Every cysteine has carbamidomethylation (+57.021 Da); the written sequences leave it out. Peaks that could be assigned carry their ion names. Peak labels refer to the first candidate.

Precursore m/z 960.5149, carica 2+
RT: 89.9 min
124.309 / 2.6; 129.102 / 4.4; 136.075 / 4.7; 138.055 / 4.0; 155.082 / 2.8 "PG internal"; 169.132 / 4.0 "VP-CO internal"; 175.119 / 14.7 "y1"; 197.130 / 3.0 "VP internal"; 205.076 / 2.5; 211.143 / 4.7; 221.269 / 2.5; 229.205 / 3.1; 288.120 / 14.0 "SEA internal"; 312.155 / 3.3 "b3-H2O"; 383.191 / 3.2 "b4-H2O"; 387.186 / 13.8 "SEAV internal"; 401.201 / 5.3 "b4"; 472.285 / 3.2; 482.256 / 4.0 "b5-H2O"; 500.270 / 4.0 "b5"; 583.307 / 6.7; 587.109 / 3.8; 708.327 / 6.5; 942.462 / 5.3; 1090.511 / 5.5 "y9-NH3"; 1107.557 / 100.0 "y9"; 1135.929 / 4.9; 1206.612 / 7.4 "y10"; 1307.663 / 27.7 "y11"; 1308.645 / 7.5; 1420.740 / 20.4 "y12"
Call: ISEAVITVPGFFNQIER [90%]
Molecular formula: C88H138N22O26
Matched intensity: 78%
Cleavages seen: 6 of 16
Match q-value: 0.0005
Protein match: Hypoxia up-regulated protein 1 (LOC551763, A0A7M7R7W3)
Location: 164-180
Order not fixed by the main ion series: I1-A4, P9-E16

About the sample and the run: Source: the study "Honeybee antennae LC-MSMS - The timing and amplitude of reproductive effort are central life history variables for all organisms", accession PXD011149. This sample is of Apis mellifera origin. The protein sample was treated with trypsin for digestion. Measurements were performed with Q Exactive as the instrument.